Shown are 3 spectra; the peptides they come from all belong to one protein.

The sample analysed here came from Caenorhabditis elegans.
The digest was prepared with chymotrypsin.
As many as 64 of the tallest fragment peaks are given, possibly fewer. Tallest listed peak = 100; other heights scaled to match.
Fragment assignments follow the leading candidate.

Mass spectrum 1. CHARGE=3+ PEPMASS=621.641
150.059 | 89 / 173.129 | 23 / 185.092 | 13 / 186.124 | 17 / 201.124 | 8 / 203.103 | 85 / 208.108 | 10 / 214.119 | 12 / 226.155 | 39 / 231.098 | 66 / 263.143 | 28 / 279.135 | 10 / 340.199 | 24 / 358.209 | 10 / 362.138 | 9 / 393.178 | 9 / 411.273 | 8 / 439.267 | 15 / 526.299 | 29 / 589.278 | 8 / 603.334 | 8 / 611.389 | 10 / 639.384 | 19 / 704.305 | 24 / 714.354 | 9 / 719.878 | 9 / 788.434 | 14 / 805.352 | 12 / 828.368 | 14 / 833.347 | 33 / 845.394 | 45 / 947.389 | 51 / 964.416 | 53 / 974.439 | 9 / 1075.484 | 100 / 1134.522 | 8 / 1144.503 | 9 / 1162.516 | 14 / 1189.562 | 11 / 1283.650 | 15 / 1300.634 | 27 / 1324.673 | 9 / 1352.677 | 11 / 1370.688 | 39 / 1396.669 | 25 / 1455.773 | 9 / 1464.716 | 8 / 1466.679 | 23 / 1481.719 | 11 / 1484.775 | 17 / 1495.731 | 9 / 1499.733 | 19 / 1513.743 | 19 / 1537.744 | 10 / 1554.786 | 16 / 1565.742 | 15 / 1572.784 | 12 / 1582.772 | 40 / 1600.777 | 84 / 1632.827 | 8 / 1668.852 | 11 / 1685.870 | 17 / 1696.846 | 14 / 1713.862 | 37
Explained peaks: 150.059: y1, 263.143: y2, 788.434: y7, 1632.827: y14, 231.098: b2, 362.138: b3, 589.278: b5, 704.305: b6, 833.347: b7, 947.389: b8, 1075.484: b9, 1300.634: b11, 1513.743: b13, 1600.777: b14, 1713.862: b15, 1396.669: b12-18, 1495.731: b13-18, 1582.772: b14-18, 1696.846: b15-17, 203.103: a2, 805.352: a7, 1572.784: a14, 1685.870: a15, 173.129: internal SI-28, 186.124: internal NV-28, 201.124: internal SI, 214.119: internal NV, 226.155: internal KP, 340.199: internal NKP, 439.267: internal PKNV, 526.299: internal PKNVS, 639.384: internal PKNVSI
Peptide matches:
#1 TEMARDENKPKNVSIM: 99%

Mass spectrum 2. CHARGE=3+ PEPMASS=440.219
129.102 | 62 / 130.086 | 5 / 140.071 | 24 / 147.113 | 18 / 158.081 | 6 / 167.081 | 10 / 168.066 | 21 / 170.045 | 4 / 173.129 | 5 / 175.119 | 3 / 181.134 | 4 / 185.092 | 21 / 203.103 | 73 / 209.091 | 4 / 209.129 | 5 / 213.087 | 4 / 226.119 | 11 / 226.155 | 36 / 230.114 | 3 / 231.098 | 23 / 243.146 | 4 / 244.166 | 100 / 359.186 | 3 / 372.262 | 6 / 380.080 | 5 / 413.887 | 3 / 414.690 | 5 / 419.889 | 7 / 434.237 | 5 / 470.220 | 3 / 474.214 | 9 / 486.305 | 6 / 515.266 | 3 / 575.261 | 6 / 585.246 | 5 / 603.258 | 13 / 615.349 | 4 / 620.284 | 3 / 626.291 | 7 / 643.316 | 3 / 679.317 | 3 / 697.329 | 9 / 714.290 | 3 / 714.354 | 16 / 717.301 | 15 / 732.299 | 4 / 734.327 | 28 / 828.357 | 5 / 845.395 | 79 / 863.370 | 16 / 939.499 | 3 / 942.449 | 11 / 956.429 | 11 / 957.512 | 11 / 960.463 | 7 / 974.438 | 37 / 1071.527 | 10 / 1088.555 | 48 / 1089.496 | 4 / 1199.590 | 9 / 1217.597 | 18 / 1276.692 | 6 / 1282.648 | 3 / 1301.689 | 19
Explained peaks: 147.113: y1, 244.166: y2, 372.262: y3, 486.305: y4, 615.349: y5, 957.512: y8, 1088.555: y9, 1217.597: y10, 231.098: b2, 129.102: y1-18, 130.086: y1-17, 226.155: y2-18, 939.499: y8-18, 1071.527: y9-17, 1199.590: y10-18, 213.087: b2-18, 203.103: a2, 359.186: internal MAR, 474.214: internal MARD
Peptide matches:
#1 TEMARDENKPK: 99%

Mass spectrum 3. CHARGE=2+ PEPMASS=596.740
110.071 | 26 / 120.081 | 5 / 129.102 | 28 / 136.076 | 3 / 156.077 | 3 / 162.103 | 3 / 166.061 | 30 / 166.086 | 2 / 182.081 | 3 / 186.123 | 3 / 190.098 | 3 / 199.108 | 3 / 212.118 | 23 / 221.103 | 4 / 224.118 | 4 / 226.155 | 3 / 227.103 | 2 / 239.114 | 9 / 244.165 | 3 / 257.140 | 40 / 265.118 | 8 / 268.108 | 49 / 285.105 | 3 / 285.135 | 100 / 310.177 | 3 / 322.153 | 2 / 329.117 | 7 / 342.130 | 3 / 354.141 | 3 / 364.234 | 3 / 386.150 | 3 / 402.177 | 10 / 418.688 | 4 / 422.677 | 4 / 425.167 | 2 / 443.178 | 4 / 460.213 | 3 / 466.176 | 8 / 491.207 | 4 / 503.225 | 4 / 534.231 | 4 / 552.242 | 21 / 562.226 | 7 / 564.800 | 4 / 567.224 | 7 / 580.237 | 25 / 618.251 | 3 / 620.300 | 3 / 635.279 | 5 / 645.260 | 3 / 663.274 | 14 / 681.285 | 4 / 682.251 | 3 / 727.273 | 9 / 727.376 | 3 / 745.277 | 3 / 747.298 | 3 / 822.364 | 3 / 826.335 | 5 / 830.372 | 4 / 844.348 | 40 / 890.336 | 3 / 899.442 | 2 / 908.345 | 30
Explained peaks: 182.081: y1, 329.117: y2, 466.176: y3, 567.224: y4, 682.251: y5, 908.345: y7, 285.135: b2, 265.118: y2-64, 402.177: y3-64, 503.225: y4-64, 618.251: y5-64, 747.298: y6-64, 844.348: y7-64, 890.336: y7-18, 257.140: a2, 342.130: internal PED, 354.141: internal DTH, 386.150: internal THM(+15.99), 443.178: internal PEDT, 580.237: internal PEDTH, 727.273: internal PEDTHM(+15.99), 110.071: immonium H, 120.081: immonium F, 136.076: immonium Y
Peptide matches:
#1 FHPEDTHM(+15.99)Y: 99%

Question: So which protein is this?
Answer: Large ribosomal subunit protein mL50 (mrpl-50, Q22623).

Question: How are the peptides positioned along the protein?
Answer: TEMARDENKPK (177-187), TEMARDENKPKNVSIM (177-192), FHPEDTHMY (198-206).

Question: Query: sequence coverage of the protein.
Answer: 9% coverage, from 25 of 285 residues.